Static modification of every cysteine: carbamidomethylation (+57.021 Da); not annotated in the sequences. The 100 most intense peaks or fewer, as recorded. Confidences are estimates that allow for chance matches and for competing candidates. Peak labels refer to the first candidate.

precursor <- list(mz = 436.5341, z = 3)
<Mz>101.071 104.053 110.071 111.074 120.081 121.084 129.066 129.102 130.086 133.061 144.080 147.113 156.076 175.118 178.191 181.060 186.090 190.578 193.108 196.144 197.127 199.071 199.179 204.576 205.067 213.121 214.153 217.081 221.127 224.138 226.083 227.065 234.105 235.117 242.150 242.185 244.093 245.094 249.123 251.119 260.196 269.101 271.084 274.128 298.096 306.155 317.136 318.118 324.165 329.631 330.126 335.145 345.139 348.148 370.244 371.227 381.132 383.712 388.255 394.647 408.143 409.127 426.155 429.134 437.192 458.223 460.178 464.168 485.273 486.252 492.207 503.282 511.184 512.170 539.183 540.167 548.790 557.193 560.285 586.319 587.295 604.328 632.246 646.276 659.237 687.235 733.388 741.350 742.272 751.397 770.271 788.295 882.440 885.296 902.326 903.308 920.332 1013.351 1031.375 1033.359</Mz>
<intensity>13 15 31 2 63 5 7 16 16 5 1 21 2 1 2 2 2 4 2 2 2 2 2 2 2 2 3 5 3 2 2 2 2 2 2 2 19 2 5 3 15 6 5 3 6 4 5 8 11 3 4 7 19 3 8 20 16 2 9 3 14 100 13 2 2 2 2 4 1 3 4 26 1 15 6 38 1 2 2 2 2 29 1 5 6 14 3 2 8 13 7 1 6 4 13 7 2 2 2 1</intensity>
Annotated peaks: 147.113 y1, 260.196 y2, 388.255 y3, 503.282 y4, 604.328 y5, 751.397 y6, 882.440 y7, 426.155 b3, 557.193 b4, 920.332 b7, 129.102 y1-H2O, 130.086 y1-NH3, 242.185 y2-H2O, 370.244 y3-H2O, 371.227 y3-NH3, 485.273 y4-H2O, 486.252 y4-NH3, 586.319 y5-H2O, 733.388 y6-H2O, 271.084 b2-H2O, 408.143 b3-H2O, 409.127 b3-NH3, 204.576 b3-H2O^2+, 205.067 b3-NH3^2+, 539.183 b4-H2O, 540.167 b4-NH3, 687.235 b5-NH3, 394.647 b6-NH3^2+, 902.326 b7-H2O, 903.308 b7-NH3, 1031.375 b8-NH3, 101.071 a1, 199.071 int. TD-H2O, 214.153 int. QI-CO, 217.081 int. TD, 221.127 int. FT-CO, 242.150 int. QI, 244.093 int. DQ, 249.123 int. FT, 298.096 int. CH, 345.139 int. TDQ, 429.134 int. CHM, 458.223 int. TDQI, 492.207 int. FTDQ, 104.053 M immonium, 110.071 H immonium, 120.081 F immonium, 111.074 H immonium isotope, 121.084 F immonium isotope, 245.094 int. DQ isotope
Suggested sequence: QCHMFTDQIK
Confidence: near certain, 99%
Mods: only the fixed ones
Molecular formula: C55H86N16O17S2
Cleavages seen: 7 of 9

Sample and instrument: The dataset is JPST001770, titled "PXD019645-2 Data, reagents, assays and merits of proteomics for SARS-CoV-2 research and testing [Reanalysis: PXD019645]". Protease for the digest: trypsin. Source instrument: Orbitrap Fusion Lumos.